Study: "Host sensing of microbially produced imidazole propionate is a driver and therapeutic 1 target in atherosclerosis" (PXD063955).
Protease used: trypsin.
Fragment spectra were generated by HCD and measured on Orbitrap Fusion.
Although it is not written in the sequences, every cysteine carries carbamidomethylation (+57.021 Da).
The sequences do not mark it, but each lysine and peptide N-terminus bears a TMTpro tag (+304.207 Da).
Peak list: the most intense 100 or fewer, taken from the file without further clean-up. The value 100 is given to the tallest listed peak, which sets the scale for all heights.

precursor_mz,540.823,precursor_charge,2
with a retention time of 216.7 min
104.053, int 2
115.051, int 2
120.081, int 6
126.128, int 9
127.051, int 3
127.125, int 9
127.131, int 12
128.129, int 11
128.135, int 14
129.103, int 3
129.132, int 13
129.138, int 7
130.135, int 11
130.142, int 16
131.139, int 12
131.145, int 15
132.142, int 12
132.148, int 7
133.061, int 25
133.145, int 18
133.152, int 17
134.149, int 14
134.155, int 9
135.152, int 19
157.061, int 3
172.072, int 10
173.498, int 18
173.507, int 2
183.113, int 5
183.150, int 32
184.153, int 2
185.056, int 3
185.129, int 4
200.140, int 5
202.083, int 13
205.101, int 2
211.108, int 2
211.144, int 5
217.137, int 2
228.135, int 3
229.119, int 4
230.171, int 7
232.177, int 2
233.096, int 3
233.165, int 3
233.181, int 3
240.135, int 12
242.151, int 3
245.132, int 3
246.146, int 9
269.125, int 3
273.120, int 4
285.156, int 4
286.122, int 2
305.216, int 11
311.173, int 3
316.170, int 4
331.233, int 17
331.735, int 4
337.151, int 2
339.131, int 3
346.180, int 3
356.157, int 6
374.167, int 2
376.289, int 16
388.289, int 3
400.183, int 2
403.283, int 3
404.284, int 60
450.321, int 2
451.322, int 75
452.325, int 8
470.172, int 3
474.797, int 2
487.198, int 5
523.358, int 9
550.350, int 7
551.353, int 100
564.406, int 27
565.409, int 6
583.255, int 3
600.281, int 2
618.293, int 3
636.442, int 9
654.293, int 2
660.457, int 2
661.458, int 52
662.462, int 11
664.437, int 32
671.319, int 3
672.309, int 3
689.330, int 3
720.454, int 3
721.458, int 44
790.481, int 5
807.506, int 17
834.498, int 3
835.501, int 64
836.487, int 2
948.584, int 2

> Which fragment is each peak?
ion	m/z
y(2) +LN	246.146
b(1) +V	404.284
b(2) +F	551.353
b(3) +I	664.437
b(4) +G	721.458
b(5) +N	835.501
b(6) +L	948.584
y(1)-18	115.051
y(2)-18	228.135
y(2)-17	229.119
y(4)-17	400.183
a(1)	376.289
a(2)	523.358
a(3)	636.442
a(5)	807.506
internal GN	172.072
internal IGN	285.156
imm F	120.081
tag ion	305.216
reporter ion	126.128
reporter ion	127.125
reporter ion	127.131
reporter ion	128.129
reporter ion	128.135
reporter ion	129.132
reporter ion	129.138
reporter ion	130.135
reporter ion	130.142
reporter ion	131.139
reporter ion	131.145
reporter ion	132.142
reporter ion	132.148
reporter ion	133.145
reporter ion	133.152
reporter ion	134.149
reporter ion	134.155
reporter ion	135.152

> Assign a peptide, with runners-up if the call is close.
{"VFIGNLN": 0.95}